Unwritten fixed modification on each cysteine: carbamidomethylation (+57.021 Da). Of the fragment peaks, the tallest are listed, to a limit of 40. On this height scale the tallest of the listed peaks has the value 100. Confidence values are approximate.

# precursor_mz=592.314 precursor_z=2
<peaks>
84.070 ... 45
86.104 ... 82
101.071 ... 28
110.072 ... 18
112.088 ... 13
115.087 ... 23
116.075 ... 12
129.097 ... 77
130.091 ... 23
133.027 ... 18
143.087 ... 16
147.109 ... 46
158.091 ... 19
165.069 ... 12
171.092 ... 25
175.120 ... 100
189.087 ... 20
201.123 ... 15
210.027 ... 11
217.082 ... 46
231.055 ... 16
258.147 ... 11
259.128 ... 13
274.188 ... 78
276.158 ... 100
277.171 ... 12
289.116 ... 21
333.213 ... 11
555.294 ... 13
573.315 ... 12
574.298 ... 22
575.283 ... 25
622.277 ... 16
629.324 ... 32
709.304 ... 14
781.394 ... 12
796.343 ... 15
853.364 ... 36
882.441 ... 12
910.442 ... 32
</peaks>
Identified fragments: 175.12 y1 | 274.19 y2 | 629.32 y5 | 555.29 b5 | 781.39 b7 | 910.44 b8 | 158.09 y1-NH3 | 115.09 a2 | 882.44 a8 | 101.07 Q immonium | 112.09 R-NH3 immonium
Candidate sequences:
1. AAQQRPEEVR 0.90
Modifications: none
Elemental formula: C48H82N18O17
Monoisotopic mass: 1182.6105 Da
Intensity explained: 31%
Bond coverage: 4 of 9
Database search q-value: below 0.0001

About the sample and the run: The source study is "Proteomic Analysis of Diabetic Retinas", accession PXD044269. Sampled organism(s): Mus musculus. Conditions of this sample: strain: C57BL/6J; material: retina; extract: global proteome (no glycan enrichment). The proteins underwent trypsin digestion. Instrument used: LTQ Orbitrap Velos.